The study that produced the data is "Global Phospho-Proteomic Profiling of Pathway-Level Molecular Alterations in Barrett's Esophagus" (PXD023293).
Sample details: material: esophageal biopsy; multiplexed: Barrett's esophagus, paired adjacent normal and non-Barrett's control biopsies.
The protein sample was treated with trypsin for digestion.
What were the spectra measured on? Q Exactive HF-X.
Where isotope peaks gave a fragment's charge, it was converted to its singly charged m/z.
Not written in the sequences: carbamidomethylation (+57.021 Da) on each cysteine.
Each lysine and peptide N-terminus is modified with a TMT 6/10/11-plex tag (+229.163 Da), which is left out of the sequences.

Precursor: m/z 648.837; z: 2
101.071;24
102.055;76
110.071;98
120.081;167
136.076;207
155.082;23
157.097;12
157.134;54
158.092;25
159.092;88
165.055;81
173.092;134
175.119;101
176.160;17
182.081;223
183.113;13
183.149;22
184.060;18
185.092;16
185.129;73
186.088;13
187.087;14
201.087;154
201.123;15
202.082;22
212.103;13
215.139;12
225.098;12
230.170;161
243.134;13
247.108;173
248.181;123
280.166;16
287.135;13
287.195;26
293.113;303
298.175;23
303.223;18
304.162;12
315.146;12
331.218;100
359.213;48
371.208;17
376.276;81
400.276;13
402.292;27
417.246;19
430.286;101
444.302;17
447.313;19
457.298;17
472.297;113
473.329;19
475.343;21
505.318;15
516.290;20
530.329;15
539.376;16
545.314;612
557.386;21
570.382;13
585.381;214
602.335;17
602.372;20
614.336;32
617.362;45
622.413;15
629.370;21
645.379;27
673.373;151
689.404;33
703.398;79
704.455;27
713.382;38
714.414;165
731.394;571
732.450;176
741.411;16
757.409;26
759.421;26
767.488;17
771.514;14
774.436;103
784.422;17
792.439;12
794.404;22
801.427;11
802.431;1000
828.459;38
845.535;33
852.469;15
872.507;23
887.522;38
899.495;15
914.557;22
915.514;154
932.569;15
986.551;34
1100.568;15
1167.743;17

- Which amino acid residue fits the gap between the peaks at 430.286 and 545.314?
  Taking the difference yields 115.028, in agreement with aspartate (D), residue mass 115.027.

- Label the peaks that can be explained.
  802.43	b5+
545.31	b3+
731.39	b4+
293.11	y2-H2O+
182.08	y1+
136.08	Imm-Y
230.17	cleaved tag
915.51	b6+
201.09	int. AE
173.09	int. AE-CO
774.44	a5+
430.29	b2+
331.22	b1+
159.09	Imm-W
703.40	a4+
102.06	Imm-E
185.13	int. AL
157.13	int. AL-CO
887.52	a6+
713.38	b4-H2O+
986.55	b7+
402.29	a2+
303.22	a1+
784.42	b5-H2O+
371.21	int. WAL

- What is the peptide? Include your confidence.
  TVDWALAEY (99%)

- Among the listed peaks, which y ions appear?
  y1.

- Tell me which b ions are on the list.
  b1, b2, b3, b4, b5, b6 and b7.

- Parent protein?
  2-oxoglutarate dehydrogenase-like, mitochondrial (OGDHL, Q9ULD0), residues 637 to 645 (not unique: other genes encoding it, 1).

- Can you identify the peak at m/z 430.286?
  At m/z 430.286 the ion is b2+, which denotes the first 2 residues (TV), charge 1+.